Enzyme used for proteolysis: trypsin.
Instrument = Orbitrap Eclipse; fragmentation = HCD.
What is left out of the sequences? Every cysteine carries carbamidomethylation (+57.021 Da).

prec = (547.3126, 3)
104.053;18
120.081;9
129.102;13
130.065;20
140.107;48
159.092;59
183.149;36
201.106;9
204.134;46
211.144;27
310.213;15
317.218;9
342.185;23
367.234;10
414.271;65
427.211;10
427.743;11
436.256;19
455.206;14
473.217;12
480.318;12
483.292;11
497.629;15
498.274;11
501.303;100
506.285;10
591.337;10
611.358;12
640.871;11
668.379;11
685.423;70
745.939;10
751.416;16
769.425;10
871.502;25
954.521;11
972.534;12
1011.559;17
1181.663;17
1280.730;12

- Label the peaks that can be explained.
  y2	204.134
y3	317.218
y4	414.271
y5	501.303
y6	685.423
y7	871.502
y7++	436.256
b3	342.185
b5	498.274
b6	611.358
b7	668.379
b8	769.425
y1-H2O	129.102
y5-H2O	483.292
y7-NH3++	427.743
y9-H2O	1011.559
y9-H2O++	506.285
y11-H2O	1181.663
y11-H2O++	591.337
y12-H2O	1280.730
y12-H2O++	640.871
y14-H2O++	745.939
b8-H2O	751.416
a2	201.106
int PI-CO	183.149
int PI	211.144
int PIV	310.213
int PIVG	367.234
int PIVGL	480.318
M immonium	104.053
W immonium	159.092

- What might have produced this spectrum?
  1. MPIVGLGTWK[Propionyl]SPLGK (90%)

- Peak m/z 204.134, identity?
  The peak at m/z 204.134 comes from y2, that is, the last 2 residues (GK), charge 1+.